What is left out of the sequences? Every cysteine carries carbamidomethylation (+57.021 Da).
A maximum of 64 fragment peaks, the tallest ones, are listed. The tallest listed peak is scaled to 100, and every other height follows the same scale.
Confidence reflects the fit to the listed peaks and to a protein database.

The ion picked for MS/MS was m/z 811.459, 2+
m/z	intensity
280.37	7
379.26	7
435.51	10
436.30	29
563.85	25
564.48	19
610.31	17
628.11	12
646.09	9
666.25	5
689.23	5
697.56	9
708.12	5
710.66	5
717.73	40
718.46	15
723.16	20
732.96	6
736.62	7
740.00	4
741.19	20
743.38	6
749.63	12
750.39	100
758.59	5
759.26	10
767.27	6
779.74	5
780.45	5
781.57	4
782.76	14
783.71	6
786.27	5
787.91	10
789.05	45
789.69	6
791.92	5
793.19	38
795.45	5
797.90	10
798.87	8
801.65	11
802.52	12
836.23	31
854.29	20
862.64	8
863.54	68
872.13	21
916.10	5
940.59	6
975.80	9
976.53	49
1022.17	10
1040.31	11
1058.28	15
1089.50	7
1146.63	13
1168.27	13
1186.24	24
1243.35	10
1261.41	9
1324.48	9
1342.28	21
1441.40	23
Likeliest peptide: TSTADGLLLWQGVVR[+6.0201]
Confidence in the match: confident, 99%
Other candidates: none
Monoisotopic mass: 1620.8931 Da; Matched intensity: 46%; Bond coverage: 10 of 14; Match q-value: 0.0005; From protein: Basement membrane-specific heparan sulfate proteoglycan core protein (Hspg2, Q05793); Location: 3553-3567; Precursor neutral mass: 1620.903 Da; Residues the ladder does not order: T1-S2, T3-D5, V14-R15
Assignments: {"280.37": "y(2)", "379.26": "y(3)", "436.30": "y(4)", "564.48": "y(5)", "750.39": "y(6)", "863.54": "y(7)", "976.53": "y(8)", "1089.50": "y(9)", "1146.63": "y(10)", "717.73": "y(13)++", "646.09": "b(7)", "759.26": "b(8)", "1058.28": "b(10)", "1243.35": "b(12)", "628.11": "b(7)-H2O", "741.19": "b(8)-H2O", "854.29": "b(9)-H2O", "1324.48": "b(13)-H2O", "802.52": "precursor-H2O++"}

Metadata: Organism(s): Mus musculus. Conditions of this sample: strain: TtT/GF; material: cultured cells; silac mix: vehicle (light) and SB431542 TGFβ receptor I inhibitor (heavy); fraction: fraction 8. Digested with trypsin. The spectra were recorded on LTQ Orbitrap. Expect fragment mass errors of up to 0.5 m/z.